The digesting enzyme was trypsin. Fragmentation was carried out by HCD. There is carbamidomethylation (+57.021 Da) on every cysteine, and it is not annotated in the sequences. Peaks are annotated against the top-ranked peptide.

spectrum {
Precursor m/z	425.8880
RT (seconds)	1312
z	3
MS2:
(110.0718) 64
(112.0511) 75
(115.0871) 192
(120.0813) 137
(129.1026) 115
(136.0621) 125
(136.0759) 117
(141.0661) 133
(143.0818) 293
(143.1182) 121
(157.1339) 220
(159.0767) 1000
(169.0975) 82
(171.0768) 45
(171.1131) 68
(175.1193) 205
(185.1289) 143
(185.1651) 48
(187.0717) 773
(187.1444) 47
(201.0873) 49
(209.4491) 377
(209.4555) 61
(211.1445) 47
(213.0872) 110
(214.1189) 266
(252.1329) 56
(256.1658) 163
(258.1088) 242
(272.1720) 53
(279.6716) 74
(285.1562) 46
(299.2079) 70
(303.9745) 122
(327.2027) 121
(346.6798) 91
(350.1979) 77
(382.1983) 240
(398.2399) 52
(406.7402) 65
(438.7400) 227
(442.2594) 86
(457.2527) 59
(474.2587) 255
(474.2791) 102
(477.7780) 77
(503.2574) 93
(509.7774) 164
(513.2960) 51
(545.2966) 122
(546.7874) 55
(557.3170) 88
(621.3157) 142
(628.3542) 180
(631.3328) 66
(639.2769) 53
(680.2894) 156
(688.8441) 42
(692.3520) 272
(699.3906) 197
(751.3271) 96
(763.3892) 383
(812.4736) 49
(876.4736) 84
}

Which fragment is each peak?
| m/z | ion |
|---|---|
| 474.2791 | y4 |
| 621.3157 | y5 |
| 692.3520 | y6 |
| 346.6798 | y6^2 |
| 763.3892 | y7 |
| 382.1983 | y7^2 |
| 876.4736 | y8 |
| 438.7400 | y8^2 |
| 474.2587 | y9^2 |
| 509.7774 | y10^2 |
| 545.2966 | y11^2 |
| 187.0717 | b2 |
| 258.1088 | b3 |
| 129.1026 | y1-H2O |
| 457.2527 | y4-NH3 |
| 557.3170 | y5-CH4SO |
| 628.3542 | y6-CH4SO |
| 699.3906 | y7-CH4SO |
| 350.1979 | y7-CH4SO^2 |
| 812.4736 | y8-CH4SO |
| 406.7402 | y8-CH4SO^2 |
| 442.2594 | y9-CH4SO^2 |
| 477.7780 | y10-CH4SO^2 |
| 513.2960 | y11-CH4SO^2 |
| 159.0767 | a2 |
| 115.0871 | internal-AA-CO |
| 143.0818 | internal-AA |
| 157.1339 | internal-AL-CO |
| 185.1289 | internal-AL |
| 214.1189 | internal-AAA |
| 256.1658 | internal-AAL |
| 285.1562 | internal-AAAA |
| 327.2027 | internal-AAAL |

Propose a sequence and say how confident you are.
DAAAALAAM(+15.99)NGRK [confident]

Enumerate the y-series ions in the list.
y4, y5, y6, y7, y8, y9, y10 and y11.